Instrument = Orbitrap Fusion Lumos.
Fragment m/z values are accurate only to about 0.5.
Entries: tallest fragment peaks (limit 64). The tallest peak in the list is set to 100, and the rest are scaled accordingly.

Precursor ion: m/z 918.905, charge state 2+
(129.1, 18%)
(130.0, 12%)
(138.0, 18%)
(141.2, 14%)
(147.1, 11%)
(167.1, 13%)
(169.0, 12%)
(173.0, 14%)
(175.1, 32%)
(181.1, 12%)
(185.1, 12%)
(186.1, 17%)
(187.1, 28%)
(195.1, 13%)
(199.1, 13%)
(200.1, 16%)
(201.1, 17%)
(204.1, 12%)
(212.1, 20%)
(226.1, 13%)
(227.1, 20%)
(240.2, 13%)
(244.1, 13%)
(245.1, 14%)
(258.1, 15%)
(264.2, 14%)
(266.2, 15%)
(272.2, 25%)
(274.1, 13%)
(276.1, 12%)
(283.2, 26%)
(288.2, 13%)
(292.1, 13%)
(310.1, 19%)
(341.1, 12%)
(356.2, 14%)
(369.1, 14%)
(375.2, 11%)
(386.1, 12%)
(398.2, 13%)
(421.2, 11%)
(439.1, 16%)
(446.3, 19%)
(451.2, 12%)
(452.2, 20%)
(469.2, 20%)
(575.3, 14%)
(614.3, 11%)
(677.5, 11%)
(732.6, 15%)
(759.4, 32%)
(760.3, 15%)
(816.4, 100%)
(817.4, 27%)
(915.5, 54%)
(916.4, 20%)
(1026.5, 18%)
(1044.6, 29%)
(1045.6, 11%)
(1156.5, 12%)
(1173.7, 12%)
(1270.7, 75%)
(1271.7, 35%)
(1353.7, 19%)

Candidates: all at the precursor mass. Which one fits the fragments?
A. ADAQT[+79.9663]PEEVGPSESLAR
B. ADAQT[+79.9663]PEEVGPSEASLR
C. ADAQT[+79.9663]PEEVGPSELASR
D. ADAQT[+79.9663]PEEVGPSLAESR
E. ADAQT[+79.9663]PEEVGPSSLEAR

Option B. b and y ions matched in the spectrum: 12 for A, 14 for B, 12 for C, 11 for D and 12 for E.

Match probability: 99%
Explained peaks: y8 816.4, y12 1270.7, y9 915.5, y12+i 1271.7, y7 759.4, y1 175.1, y10 1044.6, b2 187.1, y8+i 817.4, b5-H3PO4 469.2, y9+i 916.4, y4 446.3, y13-H3PO4 1353.7, y7+i 760.3, b3 258.1, y5 575.3, b4-NH3 369.1, b3-H2O 240.2, y2 288.2, y11 1173.7, b2-H2O 169.0, b4 386.1, y11-NH3 1156.5, y13-H3PO4(2+) 677.5, y3 375.2, y10+i 1045.6